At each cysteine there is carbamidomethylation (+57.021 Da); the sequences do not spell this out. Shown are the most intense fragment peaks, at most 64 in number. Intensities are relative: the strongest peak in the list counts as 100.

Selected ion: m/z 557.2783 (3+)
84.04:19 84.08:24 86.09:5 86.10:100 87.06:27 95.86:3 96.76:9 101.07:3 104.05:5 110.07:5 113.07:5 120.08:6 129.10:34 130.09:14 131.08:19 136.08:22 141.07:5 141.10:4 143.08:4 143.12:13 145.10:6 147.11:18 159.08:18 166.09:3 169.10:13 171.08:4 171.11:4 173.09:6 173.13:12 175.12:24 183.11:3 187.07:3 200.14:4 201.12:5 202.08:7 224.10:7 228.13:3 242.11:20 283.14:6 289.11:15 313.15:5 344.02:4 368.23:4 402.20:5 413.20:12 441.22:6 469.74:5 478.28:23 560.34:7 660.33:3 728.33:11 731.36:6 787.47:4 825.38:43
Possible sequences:
  ASTAISSNLPTADHER	90%
Modifications: none
Formula: C68H112N22O27
Monoisotopic mass: 1668.8067 Da
Bonds covered: 6 of 15
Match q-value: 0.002
Source protein: Very long-chain specific acyl-CoA dehydrogenase, mitochondrial (TRIADDRAFT_31810, B3S9V6)
Residues whose order the peaks leave open: A1-S2, T3-N8, T11-D13, H14-E15
Interpreted peaks:
84.04	immonium E-H2O
86.10	immonium L/I
87.06	immonium N
110.07	immonium H
131.08	a(2)
141.07	b(2)-H2O
145.10	int(TA-CO)
159.08	b(2)
173.09	int(TA)
173.13	int(IS-CO)
175.12	y(1)
183.11	int(IS-H2O)
187.07	int(AD)
200.14	int(NL-CO)
201.12	int(IS)
202.08	int(SN)
228.13	int(NL)
242.11	b(3)-H2O
289.11	int(SSN)
313.15	b(4)-H2O
402.20	int(ISSN)
413.20	y(7)++
441.22	y(3)
469.74	y(8)++
728.33	y(6)
825.38	y(7)

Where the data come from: Sample species: Trichoplax sp. H2. Experimental condition: material: whole animals. The peptides result from digestion with trypsin. Note that the data were acquired on Q Exactive with HCD fragmentation.